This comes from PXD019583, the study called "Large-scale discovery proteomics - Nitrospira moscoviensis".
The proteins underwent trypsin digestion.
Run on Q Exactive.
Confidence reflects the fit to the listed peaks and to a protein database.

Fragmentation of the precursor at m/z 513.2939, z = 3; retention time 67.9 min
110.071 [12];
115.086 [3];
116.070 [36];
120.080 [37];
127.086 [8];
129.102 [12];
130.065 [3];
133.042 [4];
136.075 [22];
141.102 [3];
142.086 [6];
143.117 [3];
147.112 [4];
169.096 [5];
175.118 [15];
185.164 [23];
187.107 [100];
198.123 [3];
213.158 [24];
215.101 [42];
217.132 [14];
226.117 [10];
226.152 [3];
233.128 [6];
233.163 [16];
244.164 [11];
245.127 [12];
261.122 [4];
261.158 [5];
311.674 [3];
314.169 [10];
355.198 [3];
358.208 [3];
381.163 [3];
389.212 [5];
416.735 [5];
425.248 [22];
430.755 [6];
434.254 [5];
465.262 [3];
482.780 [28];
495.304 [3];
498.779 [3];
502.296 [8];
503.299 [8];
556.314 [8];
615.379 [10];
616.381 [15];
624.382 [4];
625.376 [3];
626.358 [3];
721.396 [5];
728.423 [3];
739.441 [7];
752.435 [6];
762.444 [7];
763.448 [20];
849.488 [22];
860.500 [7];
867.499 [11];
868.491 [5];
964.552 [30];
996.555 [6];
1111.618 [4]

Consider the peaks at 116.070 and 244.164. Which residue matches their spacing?
A gap of 128.094 fits lysine (K), residue mass 128.095.

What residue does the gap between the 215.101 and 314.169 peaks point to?
The spacing comes out at 99.068. That corresponds to valine (V), residue mass 99.068.

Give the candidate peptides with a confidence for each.
DVVLFPQLRPEKP [high]

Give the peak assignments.
y1 116.070, y2 244.164, y3++ 187.107, y5 626.358, y6 739.441, y7 867.499, y7++ 434.254, y8 964.552, y8++ 482.780, y9 1111.618, y9++ 556.314, b2 215.101, b3 314.169, y2-H2O 226.152, y3-H2O 355.198, y7-H2O 849.488, y7-H2O++ 425.248, internal VL-CO 185.164, internal PQ-CO 198.123, internal VL 213.158, internal FP-CO 217.132, internal PQ 226.117, internal LF-CO 233.163, internal FP 245.127, internal LF 261.158, internal LFP 358.208, internal PQLR 495.304, internal PQLRPE 721.396, Imm-F 120.080
Likely interfering peptide: YPFLLVDR [z=2] - y1 175.118, b2 261.122, y3 389.212, y4 502.296, y5 615.379, y6 762.444